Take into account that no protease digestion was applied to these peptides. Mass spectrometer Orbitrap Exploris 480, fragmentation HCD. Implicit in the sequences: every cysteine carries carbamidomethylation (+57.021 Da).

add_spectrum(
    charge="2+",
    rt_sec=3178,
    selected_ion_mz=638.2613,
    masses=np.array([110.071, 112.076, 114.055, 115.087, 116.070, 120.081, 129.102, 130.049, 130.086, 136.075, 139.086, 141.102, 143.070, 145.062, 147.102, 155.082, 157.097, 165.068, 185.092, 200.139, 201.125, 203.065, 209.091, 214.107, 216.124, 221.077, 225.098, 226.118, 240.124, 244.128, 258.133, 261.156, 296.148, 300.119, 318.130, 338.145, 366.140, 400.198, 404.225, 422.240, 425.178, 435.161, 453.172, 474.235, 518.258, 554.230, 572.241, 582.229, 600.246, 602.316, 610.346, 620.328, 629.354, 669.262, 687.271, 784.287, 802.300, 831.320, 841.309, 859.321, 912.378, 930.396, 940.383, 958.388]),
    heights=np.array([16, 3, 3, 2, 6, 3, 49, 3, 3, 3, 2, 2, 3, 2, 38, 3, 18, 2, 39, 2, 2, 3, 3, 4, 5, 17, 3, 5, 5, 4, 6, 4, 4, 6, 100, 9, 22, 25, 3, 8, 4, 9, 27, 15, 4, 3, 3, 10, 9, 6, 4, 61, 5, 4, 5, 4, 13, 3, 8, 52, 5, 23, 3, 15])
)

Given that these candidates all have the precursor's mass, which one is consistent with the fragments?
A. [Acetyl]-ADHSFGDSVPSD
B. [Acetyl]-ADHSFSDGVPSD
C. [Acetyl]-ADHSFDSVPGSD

Answer: B

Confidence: 99%
Interpreted peaks: 318.130: y3 | 859.321: b8 | 129.102: int(GV-CO) | 185.092: int(PS) | 453.172: b4 | 930.396: a9 | 366.140: b3 | 157.097: int(GV) | 221.077: y2 | 110.071: H immonium | 958.388: b9 | 802.300: b7 | 582.229: b5-H2O | 338.145: a3 | 600.246: b5 | 435.161: b4-H2O | 841.309: b8-H2O | 300.119: y3-H2O | 687.271: b6 | 425.178: a4 | 669.262: b6-H2O | 784.287: b7-H2O | 940.383: b9-H2O | 114.055: b1 | 120.081: F immonium | 225.098: int(HS) | 203.065: y2-H2O